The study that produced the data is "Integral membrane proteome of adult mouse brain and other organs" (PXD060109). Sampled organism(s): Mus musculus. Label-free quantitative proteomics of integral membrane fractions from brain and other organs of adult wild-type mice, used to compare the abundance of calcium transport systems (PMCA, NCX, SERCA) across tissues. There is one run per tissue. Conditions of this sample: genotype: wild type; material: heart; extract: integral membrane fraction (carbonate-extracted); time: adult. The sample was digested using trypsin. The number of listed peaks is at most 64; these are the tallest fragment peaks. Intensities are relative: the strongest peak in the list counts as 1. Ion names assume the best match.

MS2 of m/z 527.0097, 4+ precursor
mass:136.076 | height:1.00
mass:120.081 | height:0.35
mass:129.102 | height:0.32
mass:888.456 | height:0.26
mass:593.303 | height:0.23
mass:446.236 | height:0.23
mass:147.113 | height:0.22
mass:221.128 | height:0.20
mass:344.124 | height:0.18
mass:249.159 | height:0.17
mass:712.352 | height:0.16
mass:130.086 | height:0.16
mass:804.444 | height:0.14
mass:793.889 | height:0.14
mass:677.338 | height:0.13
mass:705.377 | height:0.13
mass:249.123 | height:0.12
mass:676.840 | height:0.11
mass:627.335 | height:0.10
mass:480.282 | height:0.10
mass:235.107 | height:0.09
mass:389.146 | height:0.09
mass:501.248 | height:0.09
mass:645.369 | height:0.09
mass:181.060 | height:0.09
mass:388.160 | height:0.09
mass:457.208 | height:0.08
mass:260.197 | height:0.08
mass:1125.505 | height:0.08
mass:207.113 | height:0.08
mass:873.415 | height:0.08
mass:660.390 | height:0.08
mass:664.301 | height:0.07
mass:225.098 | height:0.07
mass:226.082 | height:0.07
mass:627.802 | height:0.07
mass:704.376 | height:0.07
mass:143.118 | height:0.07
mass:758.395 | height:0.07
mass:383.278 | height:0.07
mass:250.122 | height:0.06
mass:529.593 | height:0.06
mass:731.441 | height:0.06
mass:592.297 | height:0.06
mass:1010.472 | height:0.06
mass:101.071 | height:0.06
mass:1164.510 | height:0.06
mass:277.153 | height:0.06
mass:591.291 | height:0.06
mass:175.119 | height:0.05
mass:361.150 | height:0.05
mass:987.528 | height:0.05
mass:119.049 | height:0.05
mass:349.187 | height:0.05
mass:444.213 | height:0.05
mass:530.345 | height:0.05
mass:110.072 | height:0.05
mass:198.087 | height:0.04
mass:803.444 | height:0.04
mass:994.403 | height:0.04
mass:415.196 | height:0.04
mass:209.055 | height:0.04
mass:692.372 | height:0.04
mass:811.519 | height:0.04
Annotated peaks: {"a1": 101.071, "imm H": 110.072, "imm F": 120.081, "y1-H2O": 129.102, "y1-NH3": 130.086, "imm Y": 136.076, "y1": 147.113, "int YA-CO": 207.113, "b2-H2O": 225.098, "b2-NH3": 226.082, "int YA": 235.107, "int YL-CO": 249.159, "y2": 260.197, "int YL": 277.153, "b3-H2O": 388.160, "b3-NH3": 389.146, "y4": 480.282, "b4-H2O": 501.248, "y13+++": 529.593, "b5-H2O": 664.301, "y11++": 676.840, "y11++ isotope": 677.338, "y12++": 712.352, "y6": 758.395, "y13++": 793.889, "y7": 873.415, "y8": 1010.472, "y9": 1125.505}
Putative IDs: {"QNYLYAVKDHDMFGYIK": 0.99}
Modifications: none
Monoisotopic mass: 2104.0088 Da
Error: +0.4 ppm
Explained intensity: 56%
Cleavages seen: 10 of 16
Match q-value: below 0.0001
Species: Mus musculus
Precursor neutral mass: 2104.010 Da
Order not shown by the fragments: Q1-L4, V7-K8, M12-F13, G14-Y15
Likely interfering peptide: RLLFDQDVFPSSR (3+), giving y1 175.119, b3 383.278, y4 446.236, b4 530.345, y5 593.303, b5 645.369, y6 692.372, b7 888.456, b8 987.528